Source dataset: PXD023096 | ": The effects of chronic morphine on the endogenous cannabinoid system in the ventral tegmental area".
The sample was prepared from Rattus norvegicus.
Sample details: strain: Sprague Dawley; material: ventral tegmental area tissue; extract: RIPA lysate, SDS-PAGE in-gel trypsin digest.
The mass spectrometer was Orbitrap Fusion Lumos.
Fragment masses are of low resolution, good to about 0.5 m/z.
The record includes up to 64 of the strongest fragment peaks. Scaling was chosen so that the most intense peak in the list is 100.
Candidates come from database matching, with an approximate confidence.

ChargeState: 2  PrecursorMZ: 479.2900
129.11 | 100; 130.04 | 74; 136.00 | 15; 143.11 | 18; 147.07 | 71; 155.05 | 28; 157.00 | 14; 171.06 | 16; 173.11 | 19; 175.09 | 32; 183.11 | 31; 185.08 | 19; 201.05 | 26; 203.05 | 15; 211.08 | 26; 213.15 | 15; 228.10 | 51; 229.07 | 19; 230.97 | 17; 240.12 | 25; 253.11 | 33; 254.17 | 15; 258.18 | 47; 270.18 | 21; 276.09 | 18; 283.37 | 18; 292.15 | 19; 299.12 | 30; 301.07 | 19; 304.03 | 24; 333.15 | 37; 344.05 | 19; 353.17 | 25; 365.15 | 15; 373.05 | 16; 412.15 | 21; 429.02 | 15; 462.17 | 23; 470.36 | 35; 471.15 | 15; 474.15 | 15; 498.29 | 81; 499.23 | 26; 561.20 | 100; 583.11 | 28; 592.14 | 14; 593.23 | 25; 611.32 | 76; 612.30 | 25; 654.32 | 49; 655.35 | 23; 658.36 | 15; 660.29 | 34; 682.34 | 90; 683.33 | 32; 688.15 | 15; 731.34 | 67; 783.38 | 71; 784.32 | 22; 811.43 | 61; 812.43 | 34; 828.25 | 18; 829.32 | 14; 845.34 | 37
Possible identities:
1. LRVELAEK	fair, 75%
Fragment annotation:
129.11 y1-H2O+
682.34 b6+
498.29 b4+
611.32 b5+
147.07 y1+
811.43 b7+
470.36 parent-H2O++
812.43 b7+ isotope
253.11 b2-NH3+
683.33 b6+ isotope
499.23 b4+ isotope
612.30 b5+ isotope
270.18 b2+
276.09 y2+